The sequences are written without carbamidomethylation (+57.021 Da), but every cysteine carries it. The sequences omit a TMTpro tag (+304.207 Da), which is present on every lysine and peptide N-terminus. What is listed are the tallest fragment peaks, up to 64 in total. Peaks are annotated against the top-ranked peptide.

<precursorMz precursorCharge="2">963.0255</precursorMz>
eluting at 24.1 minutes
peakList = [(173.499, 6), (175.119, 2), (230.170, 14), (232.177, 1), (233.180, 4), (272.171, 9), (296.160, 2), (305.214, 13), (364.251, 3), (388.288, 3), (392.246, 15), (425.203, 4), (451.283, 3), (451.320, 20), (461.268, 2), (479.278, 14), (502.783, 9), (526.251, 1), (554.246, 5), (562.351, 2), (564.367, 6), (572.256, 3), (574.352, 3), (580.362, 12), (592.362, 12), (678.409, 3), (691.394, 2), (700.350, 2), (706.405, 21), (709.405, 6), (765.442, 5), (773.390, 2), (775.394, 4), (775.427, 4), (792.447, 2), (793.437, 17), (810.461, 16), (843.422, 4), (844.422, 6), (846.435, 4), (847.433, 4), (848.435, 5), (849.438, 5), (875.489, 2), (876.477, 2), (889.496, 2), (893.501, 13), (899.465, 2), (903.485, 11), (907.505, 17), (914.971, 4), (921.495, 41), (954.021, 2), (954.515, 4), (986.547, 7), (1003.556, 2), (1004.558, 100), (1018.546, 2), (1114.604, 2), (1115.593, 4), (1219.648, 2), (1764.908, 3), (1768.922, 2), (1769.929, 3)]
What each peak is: 451.320: y1, 580.362: y2, 709.405: y3, 907.505: y5, 1004.558: y6, 502.783: y6²⁺, 1219.648: y8, 392.246: b1, 479.278: b2, 592.362: b3, 706.405: b4, 793.437: b5, 921.495: b6, 1018.546: b7, 1115.593: b8, 562.351: y2-H2O, 691.394: y3-H2O, 792.447: y4-H2O, 889.496: y5-H2O, 986.547: y6-H2O, 1114.604: y7-H2O, 461.268: b2-H2O, 574.352: b3-H2O, 775.427: b5-H2O, 903.485: b6-H2O, 364.251: a1, 451.283: a2, 564.367: a3, 678.409: a4, 765.442: a5, 893.501: a6, 954.021: precursor-H2O²⁺, 954.515: precursor-NH3²⁺, 296.160: internal PPT, 425.203: internal PPTE, 554.246: internal PPTEE, 305.214: intact tag
Match: SSLNSQPPTEEK - 0.99
Modified residues: only the fixed ones
Organism: Rattus norvegicus
Residues the ladder does not order: none

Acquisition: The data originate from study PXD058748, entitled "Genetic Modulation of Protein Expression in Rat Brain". Organism: Rattus norvegicus. Recorded for this sample: material: whole brain. The protease used was trypsin. Note that the data were acquired on Orbitrap Fusion with HCD fragmentation.